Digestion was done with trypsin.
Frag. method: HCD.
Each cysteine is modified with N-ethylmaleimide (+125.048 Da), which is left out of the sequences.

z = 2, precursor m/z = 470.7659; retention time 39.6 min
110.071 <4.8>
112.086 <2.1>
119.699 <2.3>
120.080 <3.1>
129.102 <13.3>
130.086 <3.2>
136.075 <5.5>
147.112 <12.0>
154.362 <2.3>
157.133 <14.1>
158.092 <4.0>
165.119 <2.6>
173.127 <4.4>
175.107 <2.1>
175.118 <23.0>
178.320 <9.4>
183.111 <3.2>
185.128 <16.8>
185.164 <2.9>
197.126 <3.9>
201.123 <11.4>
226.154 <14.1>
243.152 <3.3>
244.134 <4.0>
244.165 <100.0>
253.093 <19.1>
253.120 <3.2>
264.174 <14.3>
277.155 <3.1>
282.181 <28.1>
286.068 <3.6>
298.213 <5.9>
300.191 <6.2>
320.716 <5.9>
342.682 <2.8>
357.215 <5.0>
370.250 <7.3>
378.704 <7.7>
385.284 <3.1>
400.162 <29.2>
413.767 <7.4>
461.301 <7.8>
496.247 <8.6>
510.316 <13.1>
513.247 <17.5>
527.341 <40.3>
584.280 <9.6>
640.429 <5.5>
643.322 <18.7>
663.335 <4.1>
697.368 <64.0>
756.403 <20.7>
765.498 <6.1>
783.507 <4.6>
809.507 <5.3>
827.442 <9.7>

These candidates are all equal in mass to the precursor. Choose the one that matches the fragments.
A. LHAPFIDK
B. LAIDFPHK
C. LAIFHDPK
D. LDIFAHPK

LAIFHDPK, labeled C. Match counts for b and y ions: 2 for A, 7 for B, 10 for C and 4 for D.

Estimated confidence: 99%
What each peak is:
110.071 → imm. H
120.080 → imm. F
129.102 → y1-H2O
130.086 → y1-NH3
147.112 → y1
157.133 → a2
185.128 → b2
226.154 → y2-H2O
244.165 → y2
253.093 → HD internal
298.213 → b3
378.704 → y6++
400.162 → FHD internal
496.247 → y4
513.247 → IFHD internal
643.322 → y5
697.368 → b6
756.403 → y6
827.442 → y7